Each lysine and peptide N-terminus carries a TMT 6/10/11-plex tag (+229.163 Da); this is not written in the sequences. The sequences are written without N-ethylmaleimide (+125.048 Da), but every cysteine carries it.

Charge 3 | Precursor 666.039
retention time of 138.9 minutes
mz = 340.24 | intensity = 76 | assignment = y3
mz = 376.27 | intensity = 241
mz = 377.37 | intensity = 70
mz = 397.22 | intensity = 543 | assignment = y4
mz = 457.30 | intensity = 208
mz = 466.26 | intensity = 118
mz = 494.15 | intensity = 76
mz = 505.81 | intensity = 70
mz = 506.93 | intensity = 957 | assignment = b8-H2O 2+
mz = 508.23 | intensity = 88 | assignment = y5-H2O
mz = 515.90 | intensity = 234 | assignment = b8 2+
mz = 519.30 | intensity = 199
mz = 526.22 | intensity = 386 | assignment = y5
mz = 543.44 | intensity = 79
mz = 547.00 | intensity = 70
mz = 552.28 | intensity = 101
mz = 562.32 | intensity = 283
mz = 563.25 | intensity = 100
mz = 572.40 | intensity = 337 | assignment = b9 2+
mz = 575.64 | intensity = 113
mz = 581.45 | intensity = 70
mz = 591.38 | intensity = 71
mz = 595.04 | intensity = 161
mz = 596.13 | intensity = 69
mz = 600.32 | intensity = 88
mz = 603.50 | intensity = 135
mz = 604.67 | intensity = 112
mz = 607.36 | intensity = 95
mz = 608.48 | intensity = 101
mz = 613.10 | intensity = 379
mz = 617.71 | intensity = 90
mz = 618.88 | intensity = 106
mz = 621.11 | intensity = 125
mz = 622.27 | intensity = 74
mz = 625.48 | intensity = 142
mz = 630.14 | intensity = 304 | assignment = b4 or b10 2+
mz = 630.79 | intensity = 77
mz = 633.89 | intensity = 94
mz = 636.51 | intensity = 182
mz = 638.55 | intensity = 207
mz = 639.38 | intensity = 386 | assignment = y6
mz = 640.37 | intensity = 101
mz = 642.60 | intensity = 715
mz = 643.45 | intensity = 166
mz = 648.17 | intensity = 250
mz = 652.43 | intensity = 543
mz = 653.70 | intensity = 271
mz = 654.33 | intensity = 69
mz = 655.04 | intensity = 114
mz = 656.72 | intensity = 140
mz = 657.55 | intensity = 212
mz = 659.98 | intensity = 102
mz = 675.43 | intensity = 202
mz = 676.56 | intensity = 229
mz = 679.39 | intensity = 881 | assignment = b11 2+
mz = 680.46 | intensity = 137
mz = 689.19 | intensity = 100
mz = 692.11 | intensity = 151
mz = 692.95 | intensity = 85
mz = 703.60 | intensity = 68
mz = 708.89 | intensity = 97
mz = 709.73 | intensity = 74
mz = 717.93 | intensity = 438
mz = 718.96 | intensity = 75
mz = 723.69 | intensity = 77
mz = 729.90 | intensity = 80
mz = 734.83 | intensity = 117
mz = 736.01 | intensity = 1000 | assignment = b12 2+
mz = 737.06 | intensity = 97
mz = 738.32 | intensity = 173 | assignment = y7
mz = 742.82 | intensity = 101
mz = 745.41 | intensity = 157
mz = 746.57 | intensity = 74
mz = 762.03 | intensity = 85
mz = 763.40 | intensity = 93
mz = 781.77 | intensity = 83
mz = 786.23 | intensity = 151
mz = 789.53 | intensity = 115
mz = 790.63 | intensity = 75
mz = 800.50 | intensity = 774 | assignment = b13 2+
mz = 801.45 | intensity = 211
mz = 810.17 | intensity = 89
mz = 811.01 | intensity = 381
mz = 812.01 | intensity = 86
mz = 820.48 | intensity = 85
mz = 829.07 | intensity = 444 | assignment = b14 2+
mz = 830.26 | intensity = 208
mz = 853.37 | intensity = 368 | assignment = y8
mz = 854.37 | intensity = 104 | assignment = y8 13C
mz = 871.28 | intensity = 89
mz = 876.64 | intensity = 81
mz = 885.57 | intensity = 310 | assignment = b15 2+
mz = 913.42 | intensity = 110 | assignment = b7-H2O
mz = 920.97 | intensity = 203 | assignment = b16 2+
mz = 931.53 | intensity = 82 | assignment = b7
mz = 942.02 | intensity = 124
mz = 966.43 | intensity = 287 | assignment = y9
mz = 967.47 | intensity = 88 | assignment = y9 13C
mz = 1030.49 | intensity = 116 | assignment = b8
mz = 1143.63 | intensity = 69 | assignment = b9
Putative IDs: {"QTGNSLTVLDVLEGLAH": 0.99}
Formula: C84[13C]4H147N22[15N]O29; Theoretical neutral mass: 1995.0840 Da; Share of listed intensity explained: 43%; Cleavages seen: 10 of 16; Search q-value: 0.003; Order taken from the database: Q1-T7

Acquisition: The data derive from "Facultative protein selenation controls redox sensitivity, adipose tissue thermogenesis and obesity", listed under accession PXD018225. The origin of the sample is Mus musculus. The protease used was trypsin. The fragmentation method was CID, and the measurements were made on LTQ Orbitrap Velos. Expect fragment mass errors of up to 0.5 m/z.